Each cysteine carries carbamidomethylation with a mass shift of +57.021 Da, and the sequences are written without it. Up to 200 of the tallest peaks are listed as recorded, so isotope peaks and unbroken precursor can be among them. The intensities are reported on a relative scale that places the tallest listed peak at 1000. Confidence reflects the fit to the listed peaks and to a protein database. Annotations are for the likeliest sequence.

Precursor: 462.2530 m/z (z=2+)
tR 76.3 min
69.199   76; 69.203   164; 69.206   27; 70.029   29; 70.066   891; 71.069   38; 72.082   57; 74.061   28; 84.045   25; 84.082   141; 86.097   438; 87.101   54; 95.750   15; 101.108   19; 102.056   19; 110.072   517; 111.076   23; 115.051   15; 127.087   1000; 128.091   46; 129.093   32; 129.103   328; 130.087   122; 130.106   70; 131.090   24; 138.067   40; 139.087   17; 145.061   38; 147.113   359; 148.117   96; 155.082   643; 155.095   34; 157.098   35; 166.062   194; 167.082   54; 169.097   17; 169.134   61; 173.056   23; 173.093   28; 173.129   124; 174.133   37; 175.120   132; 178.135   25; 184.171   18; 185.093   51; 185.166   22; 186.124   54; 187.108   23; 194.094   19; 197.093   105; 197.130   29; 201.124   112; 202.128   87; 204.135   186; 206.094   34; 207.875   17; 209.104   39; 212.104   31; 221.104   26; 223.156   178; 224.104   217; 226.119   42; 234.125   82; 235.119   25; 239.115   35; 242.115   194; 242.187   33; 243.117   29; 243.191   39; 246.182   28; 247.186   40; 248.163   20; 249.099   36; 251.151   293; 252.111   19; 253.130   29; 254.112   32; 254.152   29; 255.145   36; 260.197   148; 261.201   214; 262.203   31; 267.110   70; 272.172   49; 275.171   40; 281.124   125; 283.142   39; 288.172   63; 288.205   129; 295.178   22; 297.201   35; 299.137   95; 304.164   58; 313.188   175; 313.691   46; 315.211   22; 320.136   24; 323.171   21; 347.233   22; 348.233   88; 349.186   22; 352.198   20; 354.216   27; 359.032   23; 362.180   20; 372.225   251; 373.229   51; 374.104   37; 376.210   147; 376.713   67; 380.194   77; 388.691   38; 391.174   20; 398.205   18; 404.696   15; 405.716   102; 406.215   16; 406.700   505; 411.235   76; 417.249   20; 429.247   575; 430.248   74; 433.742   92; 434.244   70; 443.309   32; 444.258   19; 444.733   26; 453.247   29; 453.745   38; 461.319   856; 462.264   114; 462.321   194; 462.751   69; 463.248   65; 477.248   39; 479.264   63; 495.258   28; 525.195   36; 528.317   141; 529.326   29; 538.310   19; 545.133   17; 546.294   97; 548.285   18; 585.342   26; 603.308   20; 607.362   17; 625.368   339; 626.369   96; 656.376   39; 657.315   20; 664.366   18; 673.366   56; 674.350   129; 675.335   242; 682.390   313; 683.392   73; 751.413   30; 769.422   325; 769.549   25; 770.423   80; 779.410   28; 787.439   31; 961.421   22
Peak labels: 70.066 = immonium P, 71.069 = immonium P iso1, 72.082 = immonium V, 84.082 = immonium K-NH3, 101.108 = immonium K, 127.087 = a2, 128.091 = a2 iso1, 129.103 = y1-H2O, 130.087 = y1-NH3, 130.106 = y1-H2O iso1, 131.090 = y1-NH3 iso1, 145.061 = SG internal, 147.113 = y1, 148.117 = y1 iso1, 155.082 = b2, 157.098 = VG internal, 167.082 = PS-H2O internal, 169.097 = PA internal, 169.134 = PV-CO internal, 185.093 = PS internal, 186.124 = y2-H2O, 187.108 = y2-NH3, 197.130 = PV internal, 204.135 = y2, 224.104 = b3-H2O, 226.119 = GPA internal, 242.115 = b3, 243.117 = b3 iso1, 254.152 = GPV internal, 275.171 = y3, 281.124 = b4-H2O, 283.142 = GPAG internal, 299.137 = b4, 313.188 = y7 2+, 313.691 = y7 2+ iso1, 354.216 = y4-H2O, 372.225 = y4, 373.229 = y4 iso1, 376.210 = y9-H2O 2+, 376.713 = y9-H2O 2+ iso1, 429.247 = y5, 430.248 = y5 iso1, 433.742 = y10 2+, 434.244 = y10 2+ iso1, 453.247 = precursor-H2O 2+, 477.248 = b6-H2O, 479.264 = PVGPAG internal, 495.258 = b6, 528.317 = y6, 625.368 = y7, 626.369 = y7 iso1, 682.390 = y8, 683.392 = y8 iso1, 751.413 = y9-H2O, 769.422 = y9, 770.423 = y9 iso1
Putative peptide: GPSGPVGPAGK
P(correct): 99%
Mods: none
Explained intensity: 51%
Bonds covered: 10 of 10
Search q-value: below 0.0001
Precursor neutral mass: 922.491 Da
Residues whose order the peaks leave open: none
Likely also present: IHEEEIR, 2+, precursor 463.24. Ions: 175.120 = y1, 251.151 = b2, 288.205 = y2, 380.194 = b3, 417.249 = y3, 546.294 = y4, 675.335 = y5

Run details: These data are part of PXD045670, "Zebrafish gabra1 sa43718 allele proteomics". In terms of species, the sample is from Danio rerio. Experimental condition: material: whole brain homogenate. Digestion protease: trypsin. Mass spectrometer: Q Exactive.